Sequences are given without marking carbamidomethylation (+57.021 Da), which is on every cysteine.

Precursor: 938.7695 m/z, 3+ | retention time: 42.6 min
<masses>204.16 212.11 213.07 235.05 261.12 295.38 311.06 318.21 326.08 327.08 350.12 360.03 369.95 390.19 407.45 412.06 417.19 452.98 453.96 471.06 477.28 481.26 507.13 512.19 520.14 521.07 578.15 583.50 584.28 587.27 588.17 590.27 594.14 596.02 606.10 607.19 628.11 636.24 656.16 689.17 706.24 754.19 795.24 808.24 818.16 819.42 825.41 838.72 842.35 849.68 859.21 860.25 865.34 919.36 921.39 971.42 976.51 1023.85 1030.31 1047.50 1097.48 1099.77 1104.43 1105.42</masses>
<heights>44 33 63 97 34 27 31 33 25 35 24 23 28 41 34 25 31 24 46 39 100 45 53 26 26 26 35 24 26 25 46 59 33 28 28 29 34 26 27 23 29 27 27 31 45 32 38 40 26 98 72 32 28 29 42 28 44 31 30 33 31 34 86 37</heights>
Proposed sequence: SGNPDIM(+15.99)DGVDPHM(+15.99)VIGAGTEVISGEGK
Confidence: 90%
Mods: oxidation on M7 and oxidation on M14
Monoisotopic mass: 2813.2848 Da
Error: +0.7 ppm
Share of listed intensity explained: 29%
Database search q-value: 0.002
From protein: Urease subunit alpha (ureC, P77837)
Observed mass: 2813.287 Da
Order taken from the database: S1-D5, M7-D11, P12-I16, G25-E26, G27-K28
Fragment matches: 204.16 y_2; 390.19 y_4; 471.06 b_5; 477.28 y_5; 584.28 b_6; 590.27 y_6; 689.17 y_7; 818.16 y_8; 849.68 y_17^2; 919.36 y_9; 976.51 y_10; 1047.50 y_11; 1104.43 y_12; 1105.42 y_12 M+1

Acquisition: Sampled organism(s): Bacillus subtilis subsp. subtilis NCIB 3610 = ATCC 6051 = DSM 10. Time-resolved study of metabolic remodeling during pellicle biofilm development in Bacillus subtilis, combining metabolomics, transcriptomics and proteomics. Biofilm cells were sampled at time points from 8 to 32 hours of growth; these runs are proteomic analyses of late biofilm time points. The sample: strain: NCIB 3610; material: pellicle biofilm cells; time: 28 h. Digestion: trypsin. Fragmentation type: HCD. Low-resolution MS/MS; allow 0.5 m/z on fragment masses.